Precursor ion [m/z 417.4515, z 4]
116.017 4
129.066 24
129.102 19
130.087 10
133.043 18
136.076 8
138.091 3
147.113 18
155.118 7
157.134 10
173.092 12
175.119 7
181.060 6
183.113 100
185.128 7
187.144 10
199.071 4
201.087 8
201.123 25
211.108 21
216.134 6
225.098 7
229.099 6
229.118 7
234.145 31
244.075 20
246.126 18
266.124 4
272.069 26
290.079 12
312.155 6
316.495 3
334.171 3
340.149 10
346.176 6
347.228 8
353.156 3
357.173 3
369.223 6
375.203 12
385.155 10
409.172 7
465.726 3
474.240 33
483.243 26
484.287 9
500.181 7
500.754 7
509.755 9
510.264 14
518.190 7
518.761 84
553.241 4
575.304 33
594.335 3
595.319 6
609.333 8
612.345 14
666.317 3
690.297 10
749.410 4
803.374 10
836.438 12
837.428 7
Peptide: EVEC[+57.0215]LAESHQHLSK
Estimated probability: 99%
PTMs: carbamidomethylation on C4 | Theoretical neutral mass: 1665.7781 Da | Error: -0.7 ppm | Intensity explained: 62% | Bond coverage: 11 of 13
Peaks accounted for:
  518.761 y9++
  474.240 y8-H2O++
  575.304 y10++
  234.145 y2
  483.243 y8++
  272.069 internal EC[+57.0215]-H2O
  201.123 a2
  211.108 b2-H2O
  129.102 y1-H2O
  133.043 Imm-C(cam)
  147.113 y1
  612.345 y5
  375.203 y6++
  290.079 internal EC[+57.0215]
  836.438 y7
  173.092 internal AE-CO
  157.134 internal LA-CO
  340.149 b3-H2O
  130.087 y1-NH3
  484.287 y4
  509.755 y9-H2O++
  347.228 y3
  201.087 internal AE
  185.128 internal LA
  225.098 internal SH
  518.190 b4
  229.118 b2
  500.181 b4-H2O
  216.134 y2-H2O
  346.176 y9+++
  595.319 y5-NH3
  749.410 y6
  266.124 internal HQ
  353.156 internal SHQ
  594.335 y5-H2O

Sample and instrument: In terms of species, the sample is from Homo sapiens. Sample details: run type: fraction series; strain: Hep3B; material: cells; health: hepatocellular carcinoma; method: Q Exactive, data-dependent LC-MS/MS; fraction: fraction 21. How were the ions fragmented? By HCD.